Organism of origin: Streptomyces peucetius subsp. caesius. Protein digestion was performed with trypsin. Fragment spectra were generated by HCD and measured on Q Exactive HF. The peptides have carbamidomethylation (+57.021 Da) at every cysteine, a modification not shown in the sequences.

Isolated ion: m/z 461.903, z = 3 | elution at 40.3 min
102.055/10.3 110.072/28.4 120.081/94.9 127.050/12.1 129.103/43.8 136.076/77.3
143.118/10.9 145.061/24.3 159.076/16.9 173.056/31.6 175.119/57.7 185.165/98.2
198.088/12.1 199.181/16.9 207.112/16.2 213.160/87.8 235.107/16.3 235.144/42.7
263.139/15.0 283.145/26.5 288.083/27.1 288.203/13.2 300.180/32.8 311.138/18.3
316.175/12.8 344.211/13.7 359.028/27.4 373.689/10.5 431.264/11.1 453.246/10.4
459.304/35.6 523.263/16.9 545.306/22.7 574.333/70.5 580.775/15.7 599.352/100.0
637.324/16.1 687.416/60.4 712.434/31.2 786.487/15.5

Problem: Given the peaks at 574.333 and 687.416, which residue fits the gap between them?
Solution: The difference is 113.083, which corresponds to leucine or isoleucine (L/I), residue mass 113.084.

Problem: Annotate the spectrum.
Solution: {"y1 +R": 175.119, "y4 +GVK": 459.304, "y5 +N(+0.98)": 574.333, "y6 +L": 687.416, "y6(2+)": 344.211, "y7 +V": 786.487, "b2 +DG": 173.056, "b3 +D": 288.083, "a2": 145.061, "immonium F": 120.081, "immonium Y": 136.076}

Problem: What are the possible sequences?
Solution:
1. DGDFYVLN(+0.98)GVKR [almost certain]

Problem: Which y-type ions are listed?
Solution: y1, y4, y5, y6 and y7.

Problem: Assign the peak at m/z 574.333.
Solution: The ion y5 gives the peak at m/z 574.333; it corresponds to the last 5 residues (NGVKR), charge 1+.

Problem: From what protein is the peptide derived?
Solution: Acyl-CoA dehydrogenase (OGH68_13950, A0ABY6I660), residues 150 to 161.

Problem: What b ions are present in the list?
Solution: b2 and b3.